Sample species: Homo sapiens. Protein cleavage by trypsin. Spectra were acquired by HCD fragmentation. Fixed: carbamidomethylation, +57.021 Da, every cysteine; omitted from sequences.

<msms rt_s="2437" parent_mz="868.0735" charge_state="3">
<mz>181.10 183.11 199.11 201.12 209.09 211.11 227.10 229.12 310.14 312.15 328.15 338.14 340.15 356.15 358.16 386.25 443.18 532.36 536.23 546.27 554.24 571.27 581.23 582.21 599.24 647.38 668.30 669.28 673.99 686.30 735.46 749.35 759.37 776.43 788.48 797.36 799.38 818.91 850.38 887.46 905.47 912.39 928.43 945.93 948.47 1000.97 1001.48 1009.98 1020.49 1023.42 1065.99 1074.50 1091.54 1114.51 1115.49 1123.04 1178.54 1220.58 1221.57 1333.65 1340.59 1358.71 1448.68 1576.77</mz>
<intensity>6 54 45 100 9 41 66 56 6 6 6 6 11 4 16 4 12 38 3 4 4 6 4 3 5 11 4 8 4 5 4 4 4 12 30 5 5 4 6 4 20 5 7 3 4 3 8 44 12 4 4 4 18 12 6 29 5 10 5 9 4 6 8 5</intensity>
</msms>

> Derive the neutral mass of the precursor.
2601.199 Da, the result of (m/z minus 1.00728) times 3.

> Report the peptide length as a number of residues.
Length: 22 residues.

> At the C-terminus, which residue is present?
That is lysine (K).

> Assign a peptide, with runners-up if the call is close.
EVEPEPTEDKDLEADEEDTRKK - confident

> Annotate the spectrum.
a2 = 201.12 | internal EP = 227.10 | b2 = 229.12 | internal PT = 199.11 | y17++ = 1009.98 | b2-H2O = 211.11 | y4 = 532.36 | y19++ = 1123.04 | y7 = 905.47 | y9 = 1091.54 | b3 = 358.16 | y19-NH3++ = 1114.51 | internal PTED = 443.18 | y8 = 1020.49 | y6 = 776.43 | b3-H2O = 340.15 | y5 = 647.38 | y10 = 1220.58 | internal EP-H2O = 209.09 | y11 = 1333.65 | y17-NH3++ = 1001.48 | internal PEPTED = 669.28 | y12 = 1448.68 | internal PT-H2O = 181.10 | internal EPT-H2O = 310.14 | internal EPT = 328.15 | internal EPE-H2O = 338.14 | internal PTEDKD = 686.30 | y13 = 1576.77 | y20-H2O++ = 1178.54 | y18-NH3++ = 1065.99 | y9++ = 546.27 | internal EPE = 356.15 | y18++ = 1074.50 | internal TRK = 386.25 | y7-H2O = 887.46 | y17-H2O++ = 1000.97